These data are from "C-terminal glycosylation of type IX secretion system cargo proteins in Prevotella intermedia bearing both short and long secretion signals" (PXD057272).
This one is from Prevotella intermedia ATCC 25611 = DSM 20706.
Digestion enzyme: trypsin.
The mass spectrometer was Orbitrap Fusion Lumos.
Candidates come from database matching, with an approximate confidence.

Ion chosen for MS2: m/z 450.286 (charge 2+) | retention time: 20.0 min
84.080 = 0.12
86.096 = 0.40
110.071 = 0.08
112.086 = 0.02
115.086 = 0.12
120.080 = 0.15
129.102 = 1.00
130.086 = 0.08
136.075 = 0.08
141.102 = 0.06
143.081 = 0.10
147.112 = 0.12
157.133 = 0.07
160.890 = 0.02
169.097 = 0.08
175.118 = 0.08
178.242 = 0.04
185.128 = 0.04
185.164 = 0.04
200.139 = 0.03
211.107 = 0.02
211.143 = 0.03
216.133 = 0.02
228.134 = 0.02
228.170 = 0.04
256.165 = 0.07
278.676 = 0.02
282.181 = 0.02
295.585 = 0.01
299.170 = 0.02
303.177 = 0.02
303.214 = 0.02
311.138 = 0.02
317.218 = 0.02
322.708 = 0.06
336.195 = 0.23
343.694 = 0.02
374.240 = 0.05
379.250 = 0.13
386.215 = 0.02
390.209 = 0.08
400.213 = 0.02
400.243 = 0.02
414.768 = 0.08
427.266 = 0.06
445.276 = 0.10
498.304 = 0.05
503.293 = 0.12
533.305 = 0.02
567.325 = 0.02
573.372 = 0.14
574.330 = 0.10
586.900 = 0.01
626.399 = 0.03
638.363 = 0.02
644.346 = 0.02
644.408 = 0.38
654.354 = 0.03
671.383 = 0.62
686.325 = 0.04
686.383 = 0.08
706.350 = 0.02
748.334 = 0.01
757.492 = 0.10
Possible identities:
- AAIAKAGGIK, confident
Mods: none; Matched intensity: 55%; Bond coverage: 8 of 9; Neutral mass: 898.557 Da; Order not shown by the fragments: G8-I9
Ions assigned: 84.080 = imm K-NH3; 86.096 = imm L/I; 115.086 = a2+; 129.102 = y1-H2O+; 130.086 = y1-NH3+; 143.081 = b2+; 147.112 = y1+; 228.134 = int. GGI; 228.170 = a3+; 256.165 = b3+; 278.676 = y6-NH3++; 299.170 = int. AGGI; 317.218 = y3+; 322.708 = y7++; 374.240 = y4+; 379.250 = y8++; 414.768 = y9++; 445.276 = y5+; 573.372 = y6+; 644.408 = y7+; 757.492 = y8+
Likely also present: VKPALSAGR, 2+, precursor 449.78. Ions: 175.118 = y1+; 303.177 = y3+; 390.209 = y4+; 503.293 = y5+; 574.330 = y6+; 671.383 = y7+